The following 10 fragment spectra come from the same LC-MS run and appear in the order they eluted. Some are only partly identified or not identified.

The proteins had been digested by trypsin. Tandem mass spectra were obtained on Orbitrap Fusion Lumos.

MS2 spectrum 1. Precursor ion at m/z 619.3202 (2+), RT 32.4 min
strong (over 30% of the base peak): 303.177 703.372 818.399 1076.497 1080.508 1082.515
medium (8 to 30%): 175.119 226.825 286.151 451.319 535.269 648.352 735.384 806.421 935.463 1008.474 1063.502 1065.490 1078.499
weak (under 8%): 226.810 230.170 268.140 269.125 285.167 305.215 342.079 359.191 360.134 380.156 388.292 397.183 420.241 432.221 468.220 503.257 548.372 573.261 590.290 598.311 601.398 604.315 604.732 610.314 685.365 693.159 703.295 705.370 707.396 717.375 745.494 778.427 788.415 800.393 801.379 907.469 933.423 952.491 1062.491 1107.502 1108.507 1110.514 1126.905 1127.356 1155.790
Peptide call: (tmtpro)-DDLSAEQR [0.99]
PTMs: a TMTpro tag on the N-terminus
Bond coverage: 7 of 7
What each peak is: 175.119 (y1); 303.177 (y2); 432.221 (y3); 503.257 (y4); 590.290 (y5); 703.372 (y6); 818.399 (y7); 420.241 (b1); 535.269 (b2); 648.352 (b3); 735.384 (b4); 806.421 (b5); 935.463 (b6); 285.167 (y2-H2O); 286.151 (y2-NH3); 573.261 (y5-NH3); 685.365 (y6-H2O); 800.393 (y7-H2O); 801.379 (y7-NH3); 717.375 (b4-H2O); 788.415 (b5-H2O); 778.427 (a5); 907.469 (a6); 610.314 (prec-H2O^2); 305.215 (tag ion)

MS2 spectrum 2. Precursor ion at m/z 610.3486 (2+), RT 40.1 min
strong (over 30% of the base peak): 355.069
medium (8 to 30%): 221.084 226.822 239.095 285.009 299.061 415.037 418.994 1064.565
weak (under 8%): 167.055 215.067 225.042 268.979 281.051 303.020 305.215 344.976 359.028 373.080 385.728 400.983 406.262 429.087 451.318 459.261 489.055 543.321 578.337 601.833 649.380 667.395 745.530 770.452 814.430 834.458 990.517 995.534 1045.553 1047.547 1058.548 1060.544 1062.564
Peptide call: (tmtpro)-THLNFQR [0.45]; alternatively (tmtpro)-THINFQR [0.45]
What each peak is under the best match: 814.430 (y6); 406.262 (b1); 543.321 (b2); 770.452 (b4); 385.728 (b4^2); 459.261 (b5^2); 601.833 (prec-NH3^2); 305.215 (tag ion)

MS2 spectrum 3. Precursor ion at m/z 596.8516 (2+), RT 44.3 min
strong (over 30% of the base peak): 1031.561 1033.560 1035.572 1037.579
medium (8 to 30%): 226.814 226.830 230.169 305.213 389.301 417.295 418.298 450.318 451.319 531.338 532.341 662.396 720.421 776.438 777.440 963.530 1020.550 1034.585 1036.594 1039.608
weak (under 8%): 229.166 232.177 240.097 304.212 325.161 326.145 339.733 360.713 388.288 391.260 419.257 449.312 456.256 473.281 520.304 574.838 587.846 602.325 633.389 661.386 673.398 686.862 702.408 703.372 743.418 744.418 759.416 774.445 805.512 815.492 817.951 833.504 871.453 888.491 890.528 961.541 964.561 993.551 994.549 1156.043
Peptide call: (tmtpro)-NTLSLQGR [0.90]
PTMs: a TMTpro tag on the N-terminus
Bond coverage: 5 of 7
What each peak is: 473.281 (y4); 673.398 (y6); 774.445 (y7); 419.257 (b1); 520.304 (b2); 633.389 (b3); 720.421 (b4); 833.504 (b5); 456.256 (y4-NH3); 702.408 (b4-H2O); 815.492 (b5-H2O); 391.260 (a1); 805.512 (a5); 587.846 (prec-H2O^2); 305.213 (tag ion)

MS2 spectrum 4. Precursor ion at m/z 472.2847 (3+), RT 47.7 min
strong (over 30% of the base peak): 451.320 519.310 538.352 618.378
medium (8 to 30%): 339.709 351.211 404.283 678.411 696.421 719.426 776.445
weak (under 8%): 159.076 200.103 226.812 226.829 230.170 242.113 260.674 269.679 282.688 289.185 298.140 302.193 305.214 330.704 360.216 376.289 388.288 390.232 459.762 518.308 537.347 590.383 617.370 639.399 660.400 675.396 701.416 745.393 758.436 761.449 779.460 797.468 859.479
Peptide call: (tmtpro)-VDVTGTSK(tmtpro) [0.99]
PTMs: a TMTpro tag on the N-terminus and a TMTpro tag on K8
Bond coverage: 7 of 7
What each peak is: 451.320 (y1); 538.352 (y2); 269.679 (y2^2); 639.399 (y3); 696.421 (y4); 797.468 (y5); 404.283 (b1); 519.310 (b2); 618.378 (b3); 719.426 (b4); 776.445 (b5); 260.674 (y2-H2O^2); 678.411 (y4-H2O); 339.709 (y4-H2O^2); 779.460 (y5-H2O); 390.232 (y5-H2O^2); 701.416 (b4-H2O); 758.436 (b5-H2O); 859.479 (b6-H2O); 376.289 (a1); 590.383 (a3); 159.076 (TG internal); 305.214 (tag ion)

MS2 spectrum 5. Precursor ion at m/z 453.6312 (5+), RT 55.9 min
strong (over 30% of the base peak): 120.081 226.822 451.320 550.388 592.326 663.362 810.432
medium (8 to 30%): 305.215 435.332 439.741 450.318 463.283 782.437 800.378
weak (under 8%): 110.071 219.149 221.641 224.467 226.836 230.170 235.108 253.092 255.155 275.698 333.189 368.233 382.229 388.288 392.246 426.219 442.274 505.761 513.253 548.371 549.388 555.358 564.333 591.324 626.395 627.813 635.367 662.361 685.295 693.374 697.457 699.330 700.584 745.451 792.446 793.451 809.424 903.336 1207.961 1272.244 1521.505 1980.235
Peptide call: (tmtpro)-HIAHDFNDPLTWSHNR [0.99]
PTMs: a TMTpro tag on the N-terminus
Bond coverage: 10 of 15
What each peak is: 426.219 (y3); 513.253 (y4); 699.330 (y5); 800.378 (y6); 505.761 (y8^2); 442.274 (b1); 221.641 (b1^2); 555.358 (b2); 626.395 (b3); 382.229 (b4^2); 255.155 (b4^3); 439.741 (b5^2); 627.813 (b8^2); 745.451 (b4-H2O); 110.071 (imm(H)); 120.081 (imm(F)); 305.215 (tag ion)

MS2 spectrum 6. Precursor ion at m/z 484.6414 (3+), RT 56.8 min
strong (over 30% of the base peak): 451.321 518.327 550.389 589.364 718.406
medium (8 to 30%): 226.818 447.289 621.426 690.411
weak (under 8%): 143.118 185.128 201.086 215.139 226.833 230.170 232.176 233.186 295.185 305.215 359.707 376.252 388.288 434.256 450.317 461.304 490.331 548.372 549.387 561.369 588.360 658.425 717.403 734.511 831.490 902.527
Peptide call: (tmtpro)-AAAAEIAVK(tmtpro) [0.99]
PTMs: a TMTpro tag on the N-terminus and a TMTpro tag on K9
Bond coverage: 8 of 8
What each peak is: 451.321 (y1); 550.389 (y2); 621.426 (y3); 734.511 (y4); 376.252 (b1); 447.289 (b2); 518.327 (b3); 589.364 (b4); 718.406 (b5); 831.490 (b6); 902.527 (b7); 490.331 (a3); 561.369 (a4); 690.411 (a5); 185.128 (IA internal); 201.086 (AE internal); 305.215 (tag ion)

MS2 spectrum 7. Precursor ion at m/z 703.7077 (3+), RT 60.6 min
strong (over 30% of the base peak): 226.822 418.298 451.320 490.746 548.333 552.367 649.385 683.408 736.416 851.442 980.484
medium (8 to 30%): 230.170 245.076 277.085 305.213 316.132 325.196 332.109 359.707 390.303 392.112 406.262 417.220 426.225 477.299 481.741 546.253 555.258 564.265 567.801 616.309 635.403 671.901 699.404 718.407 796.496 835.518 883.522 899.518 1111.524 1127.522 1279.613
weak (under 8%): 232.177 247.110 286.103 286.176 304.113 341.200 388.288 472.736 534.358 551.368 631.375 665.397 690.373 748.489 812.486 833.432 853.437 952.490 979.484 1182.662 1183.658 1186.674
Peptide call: (tmtpro)-TAATSDEM(ox)VSLMTK(tmtpro) [0.95]
PTMs: a TMTpro tag on the N-terminus, oxidation on M8 and a TMTpro tag on K14
Bond coverage: 13 of 13
What each peak is: 451.320 (y1); 552.367 (y2); 683.408 (y3); 796.496 (y4); 883.522 (y5); 406.262 (b1); 477.299 (b2); 548.333 (b3); 649.385 (b4); 736.416 (b5); 851.442 (b6); 980.484 (b7); 1127.522 (b8); 534.358 (y2-H2O); 665.397 (y3-H2O); 631.375 (b4-H2O); 718.407 (b5-H2O); 833.432 (b6-H2O); 952.490 (a7); 245.076 (DE internal); 247.110 (M(ox)V internal); 277.085 (EM(ox) internal); 286.103 (TSD-H2O internal); 304.113 (TSD internal); 332.109 (SDE internal); 392.112 (DEM(ox) internal); 305.213 (tag ion)

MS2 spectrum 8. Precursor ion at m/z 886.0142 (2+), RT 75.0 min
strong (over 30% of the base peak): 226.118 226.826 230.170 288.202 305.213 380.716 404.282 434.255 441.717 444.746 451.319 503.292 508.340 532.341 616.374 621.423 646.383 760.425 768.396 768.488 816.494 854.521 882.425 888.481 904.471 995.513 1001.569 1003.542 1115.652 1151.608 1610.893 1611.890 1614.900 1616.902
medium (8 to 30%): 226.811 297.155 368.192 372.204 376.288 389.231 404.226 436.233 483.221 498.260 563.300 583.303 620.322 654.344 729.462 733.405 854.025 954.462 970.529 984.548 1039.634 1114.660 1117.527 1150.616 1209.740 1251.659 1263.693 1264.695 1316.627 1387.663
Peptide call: (tmtpro)-EEGLGNVFIGK(tmtpro) [0.99]
PTMs: a TMTpro tag on the N-terminus and a TMTpro tag on K11
Bond coverage: 9 of 10
What each peak is: 451.319 (y1); 508.340 (y2); 621.423 (y3); 768.488 (y4); 434.255 (b1); 563.300 (b2); 620.322 (b3); 733.405 (b4); 904.471 (b6); 1003.542 (b7); 1150.616 (b8); 1263.693 (b9); 305.213 (tag ion); 1264.695 (b9 13C)
Apparently also in the isolation window: (tmtpro)-VQNNQISGGQLGGMPQAADQQLNASIIVQTR, charge 4, m/z 885.97; its peaks: 404.226 (y3); 503.292 (y4); 532.341 (b2); 616.374 (y5); 646.383 (b3); 729.462 (y6); 760.425 (b4); 816.494 (y7); 888.481 (b5); 1001.569 (b6); 1114.660 (y10)

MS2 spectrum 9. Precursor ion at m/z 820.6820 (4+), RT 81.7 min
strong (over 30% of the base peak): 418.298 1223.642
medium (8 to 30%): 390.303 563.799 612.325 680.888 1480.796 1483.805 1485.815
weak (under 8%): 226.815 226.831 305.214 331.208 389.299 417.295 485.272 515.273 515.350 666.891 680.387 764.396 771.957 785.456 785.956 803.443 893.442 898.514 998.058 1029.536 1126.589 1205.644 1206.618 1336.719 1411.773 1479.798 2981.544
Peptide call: (tmtpro)-ASNSTYK(tmtpro)PLPQAGAFGEEVIVNSEY [0.60]
What each peak is: 680.888 (b7^2); 785.956 (b9^2); 898.514 (b11^2); 998.058 (b14^2); 305.214 (tag ion)
Apparently also in the isolation window: (tmtpro)-IPPPEMLVEGVR, charge 2, m/z 820.97; its peaks: 331.208 (y3); 515.350 (b2); 803.443 (y7); 1029.536 (y9); 1126.589 (y10); 1223.642 (y11)

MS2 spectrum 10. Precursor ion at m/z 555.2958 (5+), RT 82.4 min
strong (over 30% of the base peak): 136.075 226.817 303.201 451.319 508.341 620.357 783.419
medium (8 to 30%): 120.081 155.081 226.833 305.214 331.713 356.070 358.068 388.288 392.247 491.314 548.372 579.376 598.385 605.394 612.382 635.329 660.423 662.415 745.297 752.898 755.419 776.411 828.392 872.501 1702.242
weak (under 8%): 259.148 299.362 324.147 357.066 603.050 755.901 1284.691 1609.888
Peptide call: (tmtpro)-SVEYMAAQGVEHLYEVGPGK(tmtpro) [0.90]
PTMs: a TMTpro tag on the N-terminus and a TMTpro tag on K20
Bond coverage: 8 of 19
What each peak is: 451.319 (y1); 508.341 (y2); 605.394 (y3); 303.201 (y3^2); 662.415 (y4); 331.713 (y4^2); 392.247 (b1); 491.314 (b2); 620.357 (b3); 783.419 (b4); 155.081 (GP internal); 136.075 (imm(Y)); 305.214 (tag ion)